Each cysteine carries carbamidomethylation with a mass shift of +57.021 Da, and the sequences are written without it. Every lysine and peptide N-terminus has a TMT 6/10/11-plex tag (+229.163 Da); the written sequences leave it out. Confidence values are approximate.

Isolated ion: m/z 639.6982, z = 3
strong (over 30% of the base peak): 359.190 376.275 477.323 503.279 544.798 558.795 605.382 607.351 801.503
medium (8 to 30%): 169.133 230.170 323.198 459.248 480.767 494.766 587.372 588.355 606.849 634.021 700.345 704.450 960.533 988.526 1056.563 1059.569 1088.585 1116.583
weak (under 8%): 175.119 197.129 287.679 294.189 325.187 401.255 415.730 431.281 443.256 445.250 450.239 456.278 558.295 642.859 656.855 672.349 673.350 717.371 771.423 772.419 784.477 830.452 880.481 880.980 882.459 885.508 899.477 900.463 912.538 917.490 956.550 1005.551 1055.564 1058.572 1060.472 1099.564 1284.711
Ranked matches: {"SREDLSAQPVQTK": "99%"}
Modifications: only the fixed ones
Precursor mass error: -0.3 ppm
Bonds covered: 9 of 12
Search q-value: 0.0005
From protein: Tight junction protein 1 (TJP1, Q07157)
Location: 617-629
Protein's organism: Homo sapiens
Precursor neutral mass: 1916.073 Da
Order taken from the database: S1-D4
Identified fragments:
  605.382 y(3)
  558.795 b(8) 2+
  801.503 y(5)
  359.190 b(4) 2+
  477.323 y(2)
  376.275 y(1)
  230.170 cleaved tag
  1116.583 b(8)
  494.766 b(7) 2+
  704.450 y(4)
  988.526 b(7)
  1088.585 a(8)
  169.133 PV-CO internal
  588.355 y(3)-NH3
  459.248 b(6) 2+
  960.533 a(7)
  700.345 b(4)-NH3
  587.372 y(3)-H2O
  634.021 prec-NH3 3+
  717.371 b(4)
  917.490 b(6)
  197.129 PV internal
  1099.564 b(8)-NH3
  456.278 b(2)-NH3
  294.189 y(3)-H2O 2+
  656.855 b(10) 2+
  830.452 b(5)
  401.255 y(5) 2+
  325.187 QPV internal
  900.463 b(6)-NH3
  912.538 y(6)-NH3
  415.730 b(5) 2+
  784.477 y(5)-NH3
  450.239 b(6)-H2O 2+
  899.477 b(6)-H2O

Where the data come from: The sample is from Homo sapiens. The sample: material: lung tissue; clinical group: never-smoker lung adenocarcinoma without EGFR or ALK alteration; extract: tryptic peptides, high-pH reversed-phase fraction, global proteome; fraction: 7. Peptides were generated by digestion with trypsin. Spectra were recorded on Q Exactive using HCD fragmentation.